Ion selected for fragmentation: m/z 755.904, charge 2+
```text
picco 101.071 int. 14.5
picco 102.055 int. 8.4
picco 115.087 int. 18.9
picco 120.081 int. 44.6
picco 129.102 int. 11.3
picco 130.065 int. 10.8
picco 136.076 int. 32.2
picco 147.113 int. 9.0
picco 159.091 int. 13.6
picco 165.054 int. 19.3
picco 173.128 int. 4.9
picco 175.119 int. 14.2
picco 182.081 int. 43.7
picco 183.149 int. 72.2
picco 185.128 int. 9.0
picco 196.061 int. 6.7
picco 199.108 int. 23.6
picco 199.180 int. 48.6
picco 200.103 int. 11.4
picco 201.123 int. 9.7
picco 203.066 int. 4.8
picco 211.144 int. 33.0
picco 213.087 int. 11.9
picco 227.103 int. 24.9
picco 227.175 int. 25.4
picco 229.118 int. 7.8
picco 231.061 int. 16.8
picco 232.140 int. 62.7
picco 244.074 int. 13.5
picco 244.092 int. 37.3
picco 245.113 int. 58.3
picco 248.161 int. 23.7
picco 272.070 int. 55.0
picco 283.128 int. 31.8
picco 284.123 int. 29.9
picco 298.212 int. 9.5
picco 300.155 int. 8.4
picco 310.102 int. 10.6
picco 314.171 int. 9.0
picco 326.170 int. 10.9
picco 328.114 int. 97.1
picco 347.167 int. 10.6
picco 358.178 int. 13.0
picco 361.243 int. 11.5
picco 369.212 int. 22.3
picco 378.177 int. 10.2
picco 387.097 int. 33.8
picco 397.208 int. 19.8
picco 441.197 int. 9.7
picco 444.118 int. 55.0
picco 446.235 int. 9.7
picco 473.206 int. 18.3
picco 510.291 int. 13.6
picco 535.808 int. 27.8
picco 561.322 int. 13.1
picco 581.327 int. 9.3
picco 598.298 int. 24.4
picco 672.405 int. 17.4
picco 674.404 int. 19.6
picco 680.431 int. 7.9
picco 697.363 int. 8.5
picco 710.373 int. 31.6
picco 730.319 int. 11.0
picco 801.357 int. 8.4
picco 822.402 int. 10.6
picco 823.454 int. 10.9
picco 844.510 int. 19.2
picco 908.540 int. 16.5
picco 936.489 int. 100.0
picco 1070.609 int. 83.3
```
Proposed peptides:
1. DDPLPEGILAEITK - 99%
PTMs: none | Molecular formula: C67H111N15O24 | Calculated mass: 1509.7926 Da | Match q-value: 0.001 | Source protein: D-3-phosphoglycerate dehydrogenase (Synpcc7942_1501, Q31N38) | Protein positions: 521-534 | Neutral mass: 1509.793 Da | Peptide ends: one end was not made by the enzyme | Residues whose order the peaks leave open: P5-E6, G7-I8, A10-E11
Annotated peaks: y1 = 147.113 | y2 = 248.161 | y3 = 361.243 | y5 = 561.322 | y6 = 674.404 | y8 = 844.510 | y10 = 1070.609 | y10(2+) = 535.808 | b2 = 231.061 | b3 = 328.114 | b4 = 441.197 | y1-H2O = 129.102 | b3-H2O = 310.102 | a2 = 203.066 | PEG internal = 284.123 | ILA internal = 298.212 | EGI internal = 300.155 | LAE internal = 314.171 | DPL internal = 326.170 | LPEG internal = 397.208 | PEGIL internal = 510.291 | PEGILA internal = 581.327 | E immonium = 102.055

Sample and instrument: Source organism: Synechococcus elongatus PCC 7942 = FACHB-805. The study examines how thylakoid membranes and photosynthetic complexes are formed in the cyanobacterium Synechococcus elongatus PCC 7942. Thylakoid biogenesis was modulated by light: cultures were grown 14 days under growth light or high light, then the high-light culture was moved to low light for 5 days. Thylakoid membrane proteomes were compared across these stages by label-free quantification. Sample details: strain: PCC 7942; material: isolated thylakoid membranes; genotype: wild type; medium: BG11; treatment: growth light (40 µmol photons m-2 s-1); time: 14 days. The peptides come from proteins digested with trypsin. Spectrometer: Q Exactive.